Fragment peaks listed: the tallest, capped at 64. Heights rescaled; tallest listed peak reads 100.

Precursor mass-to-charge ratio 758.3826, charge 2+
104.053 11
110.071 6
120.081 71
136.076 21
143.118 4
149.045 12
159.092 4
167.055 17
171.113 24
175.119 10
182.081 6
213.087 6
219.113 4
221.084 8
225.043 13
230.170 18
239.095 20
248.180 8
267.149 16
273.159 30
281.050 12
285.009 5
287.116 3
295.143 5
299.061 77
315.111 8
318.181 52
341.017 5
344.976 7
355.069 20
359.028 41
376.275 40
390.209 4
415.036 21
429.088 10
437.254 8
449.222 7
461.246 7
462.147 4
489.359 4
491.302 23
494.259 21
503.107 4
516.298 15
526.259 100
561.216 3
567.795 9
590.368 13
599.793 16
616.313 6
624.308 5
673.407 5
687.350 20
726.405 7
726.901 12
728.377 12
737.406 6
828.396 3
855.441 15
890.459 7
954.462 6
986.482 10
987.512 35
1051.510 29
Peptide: VAFFPGC[Carbamidomethyl]M[Oxidation]VDK[TMT6plex] 99%
PTMs: carbamidomethylation on C7, oxidation on M8 and a TMT 6/10/11-plex tag on K11
Molecular formula: C66[13C]4H107N14[15N]O18S2
Error: +2.8 ppm
Cleavages seen: 9 of 10
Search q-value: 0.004
Protein match: Glycolate oxidase iron-sulfur subunit (DQK91_10495, A0A6P1ZFR7)
Location: 188-198
Organism: Oceanidesulfovibrio marinus
Order not fixed by the main ion series: V1-A2
Peak labels: [(104.053, "imm. M"), (120.081, "imm. F"), (143.118, "a2"), (171.113, "b2"), (230.170, "whole tag"), (315.111, "internal PGC[Carbamidomethyl]"), (318.181, "b3"), (376.275, "y1"), (449.222, "y5(2+)"), (462.147, "internal PGC[Carbamidomethyl]M[Oxidation]"), (491.302, "y2"), (494.259, "y7-64(2+)"), (526.259, "y7(2+)"), (561.216, "internal PGC[Carbamidomethyl]M[Oxidation]V"), (567.795, "y8-64(2+)"), (590.368, "y3"), (599.793, "y8(2+)"), (673.407, "y4-64"), (737.406, "y4"), (890.459, "y6-64"), (954.462, "y6"), (987.512, "y7-64"), (1051.510, "y7")]

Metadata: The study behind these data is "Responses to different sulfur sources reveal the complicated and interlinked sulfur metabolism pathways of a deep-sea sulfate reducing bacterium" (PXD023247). The sample was sourced from Oceanidesulfovibrio marinus. Recorded for this sample: run type: fraction series; strain: CS1; material: cells. The peptides come from proteins digested with trypsin. Instrument: Q Exactive Plus (fragmentation by HCD).